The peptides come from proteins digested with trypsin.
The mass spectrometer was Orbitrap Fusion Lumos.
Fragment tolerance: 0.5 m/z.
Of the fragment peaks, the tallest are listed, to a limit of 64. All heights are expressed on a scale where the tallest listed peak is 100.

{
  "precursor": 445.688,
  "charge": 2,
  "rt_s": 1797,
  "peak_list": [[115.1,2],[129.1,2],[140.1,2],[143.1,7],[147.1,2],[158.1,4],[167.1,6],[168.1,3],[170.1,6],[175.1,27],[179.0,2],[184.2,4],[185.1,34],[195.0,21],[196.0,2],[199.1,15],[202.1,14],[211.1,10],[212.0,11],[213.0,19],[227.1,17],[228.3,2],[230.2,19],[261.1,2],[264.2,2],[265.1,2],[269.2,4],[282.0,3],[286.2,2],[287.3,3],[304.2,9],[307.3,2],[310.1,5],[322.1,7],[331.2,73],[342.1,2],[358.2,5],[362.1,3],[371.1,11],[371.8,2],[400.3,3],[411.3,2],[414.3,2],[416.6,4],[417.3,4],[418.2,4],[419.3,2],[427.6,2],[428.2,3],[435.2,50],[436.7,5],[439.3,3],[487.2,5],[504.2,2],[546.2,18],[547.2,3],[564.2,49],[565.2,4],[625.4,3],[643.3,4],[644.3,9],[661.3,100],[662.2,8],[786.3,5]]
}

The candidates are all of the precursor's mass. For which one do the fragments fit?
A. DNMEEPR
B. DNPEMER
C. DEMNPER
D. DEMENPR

DNPEMER, choice B. How many b and y ions does each candidate match? 4 for A, 7 for B, 2 for C and 1 for D.

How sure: high
Annotation: y(1)-NH3+ at 158.1 | y(1)+ at 175.1 | a(2)+ at 202.1 | b(2)-H2O+ at 212.0 | b(2)-NH3+ at 213.0 | b(2)+ at 230.2 | y(2)+ at 304.2 | b(3)-NH3+ at 310.1 | y(5)++ at 331.2 | y(3)-H2O+ at 417.3 | y(3)-NH3+ at 418.2 | y(3)+ at 435.2 | parent-H2O++ at 436.7 | y(4)-H2O+ at 546.2 | y(4)+ at 564.2 | y(4)+ iso1 at 565.2 | y(5)-H2O+ at 643.3 | y(5)-NH3+ at 644.3 | y(5)+ at 661.3 | y(5)+ iso1 at 662.2